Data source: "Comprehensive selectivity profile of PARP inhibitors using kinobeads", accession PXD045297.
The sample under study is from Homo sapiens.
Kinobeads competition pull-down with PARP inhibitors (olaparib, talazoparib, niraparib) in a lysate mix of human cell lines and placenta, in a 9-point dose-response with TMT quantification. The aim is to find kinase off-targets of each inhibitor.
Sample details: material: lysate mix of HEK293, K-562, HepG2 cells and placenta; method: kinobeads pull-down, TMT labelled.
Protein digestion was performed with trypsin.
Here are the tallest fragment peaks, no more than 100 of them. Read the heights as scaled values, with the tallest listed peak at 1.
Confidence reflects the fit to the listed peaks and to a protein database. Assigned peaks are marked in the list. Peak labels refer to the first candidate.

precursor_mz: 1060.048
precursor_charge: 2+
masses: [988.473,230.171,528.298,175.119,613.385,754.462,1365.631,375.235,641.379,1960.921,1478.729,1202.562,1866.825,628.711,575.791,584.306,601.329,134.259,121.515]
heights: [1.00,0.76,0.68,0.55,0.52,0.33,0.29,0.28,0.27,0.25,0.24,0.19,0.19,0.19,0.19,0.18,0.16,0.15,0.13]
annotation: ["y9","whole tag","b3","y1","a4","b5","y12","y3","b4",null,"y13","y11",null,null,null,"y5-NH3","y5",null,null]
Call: (tmt)-PSNILYVDESGNPESIR (prob. 0.99)
PTMs: a TMT 6/10/11-plex tag on the N-terminus
Backbone bonds with an ion: 8 of 16
Source protein: Ribosomal protein S6 kinase alpha-3 (RPS6KA3, P51812)
Position in protein: 542-558
Species: Homo sapiens
Observed mass: 2118.081 Da